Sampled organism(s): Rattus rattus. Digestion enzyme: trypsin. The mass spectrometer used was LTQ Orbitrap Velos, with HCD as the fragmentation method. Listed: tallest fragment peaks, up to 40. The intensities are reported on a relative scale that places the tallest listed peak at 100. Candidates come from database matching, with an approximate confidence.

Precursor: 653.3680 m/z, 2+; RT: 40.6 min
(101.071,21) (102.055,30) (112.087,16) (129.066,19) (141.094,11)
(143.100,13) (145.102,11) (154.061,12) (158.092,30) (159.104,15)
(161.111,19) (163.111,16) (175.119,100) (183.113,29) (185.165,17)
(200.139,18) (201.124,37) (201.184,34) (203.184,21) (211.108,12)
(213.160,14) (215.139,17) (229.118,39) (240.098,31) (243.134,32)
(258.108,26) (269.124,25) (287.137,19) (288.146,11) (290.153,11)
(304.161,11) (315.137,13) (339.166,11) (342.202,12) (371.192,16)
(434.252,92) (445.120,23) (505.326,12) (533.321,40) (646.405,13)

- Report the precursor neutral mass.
  Take the m/z, subtract 1.00728, multiply what remains by 2, and you get 1304.721 Da.

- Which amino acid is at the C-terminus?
  Residue: arginine (R).

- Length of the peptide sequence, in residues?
  A total of 8 residues.

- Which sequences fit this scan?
  [iTRAQ8plex]-EVLEQVER
Match probability: 0.99
Not ruled out: none

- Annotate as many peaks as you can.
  {"175.119": "y1+", "434.252": "b1+", "533.321": "b2+", "158.092": "y1-NH3+", "102.055": "imm(E)", "101.071": "imm(Q)", "287.137": "y2-NH3+", "112.087": "imm(R-NH3)", "371.192": "LEQ internal", "646.405": "b3+", "505.326": "a2+", "342.202": "VLE internal", "304.161": "y2+"}

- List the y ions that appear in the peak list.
  y1 and y2.

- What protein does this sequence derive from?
  Tyrosine-protein kinase Yes (Yes1, F1LM93, Rattus norvegicus), residues 478 to 485 (other genes whose proteins hold it: 1).

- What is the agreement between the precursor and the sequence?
  Calculated m/z 653.3694 implies an error of -2.2 ppm.